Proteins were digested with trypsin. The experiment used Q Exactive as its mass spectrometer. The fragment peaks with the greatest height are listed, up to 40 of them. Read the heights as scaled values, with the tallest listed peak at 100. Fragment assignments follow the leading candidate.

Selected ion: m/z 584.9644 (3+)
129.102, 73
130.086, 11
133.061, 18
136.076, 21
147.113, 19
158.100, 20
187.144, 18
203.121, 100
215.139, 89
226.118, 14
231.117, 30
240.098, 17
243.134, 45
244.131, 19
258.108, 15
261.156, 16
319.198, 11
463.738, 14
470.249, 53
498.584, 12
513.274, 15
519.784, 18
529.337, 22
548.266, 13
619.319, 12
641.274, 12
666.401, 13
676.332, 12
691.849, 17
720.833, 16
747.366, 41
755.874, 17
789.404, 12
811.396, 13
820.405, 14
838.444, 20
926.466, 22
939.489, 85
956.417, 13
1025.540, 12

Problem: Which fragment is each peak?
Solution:
mz,ion
133.061,y1 +N
261.156,y2 +K
548.266,y5 +ATD
676.332,y6 +Q
789.404,y7 +L
926.466,y8 +H
463.738,y8++
1025.540,y9 +V
513.274,y9++
691.849,y12++ +EEV
755.874,y13++ +Q
820.405,y14++ +E
243.134,b2 +LE
244.131,y2-NH3
747.366,y13-NH3++
811.396,y14-H2O++
215.139,a2

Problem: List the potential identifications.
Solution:
- LEQEEVVHLQATDKN | firm

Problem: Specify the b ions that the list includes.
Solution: b2.

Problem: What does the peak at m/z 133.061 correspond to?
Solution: m/z: 133.061 | Ion: y1 | Description: the last residue (N), charge 1+